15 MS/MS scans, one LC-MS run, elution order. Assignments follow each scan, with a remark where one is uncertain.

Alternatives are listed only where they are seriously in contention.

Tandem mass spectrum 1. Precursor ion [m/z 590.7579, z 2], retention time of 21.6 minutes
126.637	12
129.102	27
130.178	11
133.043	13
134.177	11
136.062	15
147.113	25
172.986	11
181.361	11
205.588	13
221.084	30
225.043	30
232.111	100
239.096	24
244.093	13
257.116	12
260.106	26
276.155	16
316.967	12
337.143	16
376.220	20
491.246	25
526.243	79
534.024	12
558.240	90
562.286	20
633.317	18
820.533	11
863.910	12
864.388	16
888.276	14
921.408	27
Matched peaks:
y1	147.113
y2	276.155
y5	633.317
y1-H2O	129.102
Peptide: RDM(ox)EDLEEK (30%)

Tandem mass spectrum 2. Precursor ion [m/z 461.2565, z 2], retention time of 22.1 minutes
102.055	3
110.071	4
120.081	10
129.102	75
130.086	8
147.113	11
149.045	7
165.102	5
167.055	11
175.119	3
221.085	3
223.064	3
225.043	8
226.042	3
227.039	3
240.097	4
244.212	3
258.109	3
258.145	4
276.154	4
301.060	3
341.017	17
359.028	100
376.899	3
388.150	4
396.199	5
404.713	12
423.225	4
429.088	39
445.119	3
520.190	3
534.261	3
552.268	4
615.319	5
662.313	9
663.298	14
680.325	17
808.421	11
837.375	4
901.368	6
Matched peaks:
y1	147.113
y2	276.154
y3	423.225
y4	552.268
y5	680.325
y6	808.421
y6^2+	404.713
y1-H2O	129.102
y1-NH3	130.086
y2-H2O	258.145
y4-H2O	534.261
y5-H2O	662.313
y5-NH3	663.298
y6-NH3^2+	396.199
immonium E	102.055
immonium F	120.081
Peptide: IKQEFEK (98%)
Precursor error: +1.9 ppm | Bonds covered: 6 of 6 | Protein's organism: Entamoeba histolytica | Order taken from the database: none

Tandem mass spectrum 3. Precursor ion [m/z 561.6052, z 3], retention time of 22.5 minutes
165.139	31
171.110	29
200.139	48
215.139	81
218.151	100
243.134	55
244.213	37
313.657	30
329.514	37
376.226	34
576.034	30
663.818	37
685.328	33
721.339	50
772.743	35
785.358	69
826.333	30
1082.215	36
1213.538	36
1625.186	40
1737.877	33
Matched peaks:
y2	218.151
y10	1213.538
y11^2+	663.818
y13^2+	785.358
b2	243.134
y2-H2O	200.139
a2	215.139
Peptide: IENLENEHQKDDAK (90%)
Precursor error: +1.8 ppm | Bonds covered: 5 of 13 | Protein's organism: Entamoeba histolytica | Order taken from the database: E5-D12, A13-K14

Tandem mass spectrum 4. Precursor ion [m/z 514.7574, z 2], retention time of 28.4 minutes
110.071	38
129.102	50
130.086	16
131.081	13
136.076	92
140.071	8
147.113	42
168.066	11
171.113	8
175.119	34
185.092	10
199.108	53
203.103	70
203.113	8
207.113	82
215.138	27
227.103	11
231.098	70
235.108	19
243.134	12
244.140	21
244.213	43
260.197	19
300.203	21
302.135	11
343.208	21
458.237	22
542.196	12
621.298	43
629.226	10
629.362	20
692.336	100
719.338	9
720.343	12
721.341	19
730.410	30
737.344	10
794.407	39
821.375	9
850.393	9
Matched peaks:
y1	147.113
y2	260.197
y7	794.407
b2	235.108
y1-H2O	129.102
y1-NH3	130.086
y6-CH4SO	629.362
y7-CH4SO	730.410
a2	207.113
immonium Y	136.076
Peptide: AYTSM(ox)QALK (55%)

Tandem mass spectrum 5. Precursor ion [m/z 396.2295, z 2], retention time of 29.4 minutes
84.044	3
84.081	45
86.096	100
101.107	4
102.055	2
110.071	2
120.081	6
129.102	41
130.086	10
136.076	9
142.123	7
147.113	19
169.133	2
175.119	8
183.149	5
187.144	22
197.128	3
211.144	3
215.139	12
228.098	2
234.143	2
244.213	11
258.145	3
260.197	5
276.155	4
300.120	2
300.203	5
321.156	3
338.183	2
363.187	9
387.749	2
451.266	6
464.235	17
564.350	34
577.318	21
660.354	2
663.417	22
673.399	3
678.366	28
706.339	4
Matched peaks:
y1	147.113
y2	276.155
y3	363.187
y4	464.235
y5	577.318
y6	678.366
b2	215.139
y1-H2O	129.102
y1-NH3	130.086
y2-H2O	258.145
y6-H2O	660.354
b2-H2O	197.128
a2	187.144
immonium E-H2O	84.044
immonium K-NH3	84.081
immonium L/I	86.096
immonium K	101.107
immonium E	102.055
Peptide: ITITSEK (80%); LTLTSEK (15%)
Leucine and isoleucine cannot be told apart here.

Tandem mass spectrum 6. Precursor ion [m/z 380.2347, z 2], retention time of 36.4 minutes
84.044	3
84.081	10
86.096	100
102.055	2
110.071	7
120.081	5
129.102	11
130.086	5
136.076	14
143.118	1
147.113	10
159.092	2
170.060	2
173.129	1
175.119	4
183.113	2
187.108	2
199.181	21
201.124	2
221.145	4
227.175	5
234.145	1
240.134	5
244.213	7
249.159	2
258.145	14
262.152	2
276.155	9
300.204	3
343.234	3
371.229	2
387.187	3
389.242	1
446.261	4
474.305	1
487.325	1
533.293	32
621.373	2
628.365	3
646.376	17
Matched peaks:
y1	147.113
y2	276.155
y3	389.242
y4	446.261
y5	533.293
y6	646.376
b2	227.175
b4	371.229
y1-H2O	129.102
y1-NH3	130.086
y2-H2O	258.145
y6-H2O	628.365
a2	199.181
a4	343.234
internal LS-CO	173.129
internal LS-H2O	183.113
internal LS	201.124
internal SGIE	387.187
immonium E-H2O	84.044
immonium K-NH3	84.081
immonium L/I	86.096
immonium E	102.055
Peptide: ILSGIEK (95%)
Precursor error: +1.4 ppm | Bonds covered: 6 of 6 | Protein's organism: Entamoeba histolytica | Order taken from the database: none

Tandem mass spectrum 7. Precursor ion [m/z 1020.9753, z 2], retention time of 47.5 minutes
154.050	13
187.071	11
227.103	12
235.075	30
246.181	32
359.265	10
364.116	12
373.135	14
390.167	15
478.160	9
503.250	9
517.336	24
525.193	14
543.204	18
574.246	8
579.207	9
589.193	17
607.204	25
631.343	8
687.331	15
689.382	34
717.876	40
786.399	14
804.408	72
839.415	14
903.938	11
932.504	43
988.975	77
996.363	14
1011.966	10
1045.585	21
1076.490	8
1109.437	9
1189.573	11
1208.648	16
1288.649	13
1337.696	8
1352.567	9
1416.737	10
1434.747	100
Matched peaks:
y8^2+	503.250
b3	373.135
parent-H2O^2+	1011.966
Peptide: EENIFHEHTSEVERER (60%)

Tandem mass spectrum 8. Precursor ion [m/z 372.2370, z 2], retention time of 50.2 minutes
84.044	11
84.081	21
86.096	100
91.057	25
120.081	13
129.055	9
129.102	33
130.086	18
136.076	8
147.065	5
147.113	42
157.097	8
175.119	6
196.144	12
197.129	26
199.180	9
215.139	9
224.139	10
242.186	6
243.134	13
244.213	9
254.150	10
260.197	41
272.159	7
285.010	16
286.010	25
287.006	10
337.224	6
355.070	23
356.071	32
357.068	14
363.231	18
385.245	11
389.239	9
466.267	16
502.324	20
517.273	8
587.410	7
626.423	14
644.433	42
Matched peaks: none made
Peptide: no reliable match

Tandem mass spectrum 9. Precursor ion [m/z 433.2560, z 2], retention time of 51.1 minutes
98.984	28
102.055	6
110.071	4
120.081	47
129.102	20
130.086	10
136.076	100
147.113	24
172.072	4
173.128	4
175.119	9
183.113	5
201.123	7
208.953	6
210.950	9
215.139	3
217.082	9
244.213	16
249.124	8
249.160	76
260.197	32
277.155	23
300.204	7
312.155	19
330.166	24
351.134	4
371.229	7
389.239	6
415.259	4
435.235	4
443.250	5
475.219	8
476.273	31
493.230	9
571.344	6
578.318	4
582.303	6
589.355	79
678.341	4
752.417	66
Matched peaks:
y1	147.113
y2	260.197
y3	389.239
y4	476.273
y5	589.355
y6	752.417
b2	277.155
y1-H2O	129.102
y1-NH3	130.086
y3-H2O	371.229
y5-H2O	571.344
a2	249.160
internal LS-CO	173.128
internal LS-H2O	183.113
internal LS	201.123
internal SE	217.082
internal LSE-H2O	312.155
internal LSE	330.166
internal LSEI	443.250
internal YLSE	493.230
immonium E	102.055
immonium Y	136.076
Peptide: IYLSEIK (98%)
Precursor error: +2.1 ppm | Bonds covered: 6 of 6 | Protein's organism: Entamoeba histolytica | Order taken from the database: none

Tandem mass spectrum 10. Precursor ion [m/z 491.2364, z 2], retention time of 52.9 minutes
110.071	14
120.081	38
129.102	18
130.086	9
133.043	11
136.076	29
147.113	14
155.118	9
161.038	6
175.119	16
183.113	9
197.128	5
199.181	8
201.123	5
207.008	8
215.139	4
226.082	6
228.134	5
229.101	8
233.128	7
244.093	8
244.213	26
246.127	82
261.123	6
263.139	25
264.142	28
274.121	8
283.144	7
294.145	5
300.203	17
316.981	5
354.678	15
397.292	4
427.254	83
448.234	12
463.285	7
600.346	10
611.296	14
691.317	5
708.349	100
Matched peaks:
y1	175.119
y3	448.234
y4	611.296
y5	708.349
y5^2+	354.678
b2	274.121
y5-NH3	691.317
a1	133.043
a2	246.127
internal PY-CO	233.128
internal PY	261.123
immonium Y	136.076
Peptide: C(cam)LPYLC(cam)R (60%)

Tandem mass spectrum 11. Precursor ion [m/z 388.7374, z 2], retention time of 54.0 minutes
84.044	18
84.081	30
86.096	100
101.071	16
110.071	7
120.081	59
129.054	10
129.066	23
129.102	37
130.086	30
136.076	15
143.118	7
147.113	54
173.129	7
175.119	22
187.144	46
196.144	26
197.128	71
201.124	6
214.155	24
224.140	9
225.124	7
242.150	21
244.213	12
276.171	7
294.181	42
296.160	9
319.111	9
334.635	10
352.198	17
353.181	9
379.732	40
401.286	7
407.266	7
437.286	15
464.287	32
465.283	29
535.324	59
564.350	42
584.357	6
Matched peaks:
y1	147.113
y2	294.181
y3	407.266
y4	464.287
y5	535.324
b2	242.150
y1-H2O	129.102
y1-NH3	130.086
y2-H2O	276.171
b2-H2O	224.140
b2-NH3	225.124
b3-NH3	296.160
b4-H2O	352.198
b4-NH3	353.181
b5-H2O	465.283
a1	101.071
a2	214.155
parent-H2O^2+	379.732
internal AG	129.066
immonium Q-NH3	84.044
immonium K-NH3	84.081
immonium L/I	86.096
immonium F	120.081
Peptide: QIAGLFK (95%)
Precursor error: +1.3 ppm | Bonds covered: 5 of 6 | Protein's organism: Entamoeba histolytica | Order taken from the database: Q1-I2

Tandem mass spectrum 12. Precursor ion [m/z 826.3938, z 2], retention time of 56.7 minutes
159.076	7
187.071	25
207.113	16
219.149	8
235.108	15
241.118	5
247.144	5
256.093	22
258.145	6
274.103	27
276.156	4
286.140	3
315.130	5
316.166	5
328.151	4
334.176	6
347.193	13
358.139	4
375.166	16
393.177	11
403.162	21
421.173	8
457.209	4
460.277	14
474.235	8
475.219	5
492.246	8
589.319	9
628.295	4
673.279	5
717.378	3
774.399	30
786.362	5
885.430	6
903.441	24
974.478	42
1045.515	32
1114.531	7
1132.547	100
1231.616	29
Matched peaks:
y4	474.235
b2	187.071
y4-NH3	457.209
b9-H2O	974.478
b10-H2O	1045.515
a2	159.076
internal ADGN	358.139
Peptide: DAMEVVVTFADGNQR (35%)

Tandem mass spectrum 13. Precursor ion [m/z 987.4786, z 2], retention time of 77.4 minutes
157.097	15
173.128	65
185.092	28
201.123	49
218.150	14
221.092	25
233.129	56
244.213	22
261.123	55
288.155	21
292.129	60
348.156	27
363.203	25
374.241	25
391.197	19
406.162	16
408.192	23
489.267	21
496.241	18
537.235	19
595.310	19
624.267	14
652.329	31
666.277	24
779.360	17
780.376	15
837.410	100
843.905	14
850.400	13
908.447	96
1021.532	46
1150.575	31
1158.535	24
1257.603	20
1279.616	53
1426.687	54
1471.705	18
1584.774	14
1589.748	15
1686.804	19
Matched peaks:
y13	1686.804
y13^2+	843.905
b2	201.123
b3	288.155
a2	173.128
Peptide: LSSGKC(cam)YHMYPRTFAR (30%)

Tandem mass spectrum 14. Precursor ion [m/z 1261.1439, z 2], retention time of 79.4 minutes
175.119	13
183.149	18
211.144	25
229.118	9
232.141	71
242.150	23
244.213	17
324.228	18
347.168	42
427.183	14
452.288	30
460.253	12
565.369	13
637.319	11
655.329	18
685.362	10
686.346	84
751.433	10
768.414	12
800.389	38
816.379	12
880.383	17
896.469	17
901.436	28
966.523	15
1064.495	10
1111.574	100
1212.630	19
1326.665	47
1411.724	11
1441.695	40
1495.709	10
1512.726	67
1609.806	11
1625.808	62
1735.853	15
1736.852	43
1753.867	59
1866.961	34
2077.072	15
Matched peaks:
y1	175.119
y2	232.141
y6	685.362
b2	229.118
b6	655.329
b7	768.414
b8	896.469
y16-NH3	1735.853
b4-H2O	427.183
b6-H2O	637.319
y16-NH3 isotope	1736.852
Peptide: VESEPLIQLADNTPLTNPEINGR picked at isotope +1 (85%)
Bonds covered: 7 of 22 | Order taken from the database: V1-E2, S3-L6, L9-N17, P18-N21

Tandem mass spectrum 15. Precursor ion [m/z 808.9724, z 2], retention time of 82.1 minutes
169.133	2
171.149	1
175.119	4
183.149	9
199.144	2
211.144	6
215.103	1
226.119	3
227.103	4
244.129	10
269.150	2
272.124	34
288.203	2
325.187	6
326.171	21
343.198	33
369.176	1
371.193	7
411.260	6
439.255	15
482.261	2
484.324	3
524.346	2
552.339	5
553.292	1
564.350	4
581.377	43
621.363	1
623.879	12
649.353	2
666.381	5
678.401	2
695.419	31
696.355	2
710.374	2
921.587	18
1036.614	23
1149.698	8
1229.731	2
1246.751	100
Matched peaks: none made
Peptide: unassigned

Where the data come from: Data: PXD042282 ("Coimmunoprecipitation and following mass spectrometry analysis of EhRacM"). In terms of species, the sample is from Entamoeba histolytica HM-1:IMSS. Experimental condition: strain: HM-1:IMSS; material: trophozoites; genotype: HA-EhRacM overexpression; treatment: DSP crosslinking; medium: BIS medium; extract: anti-HA co-immunoprecipitation eluate. The sample was digested using trypsin. The mass spectrometer used for acquisition was Orbitrap Fusion Lumos.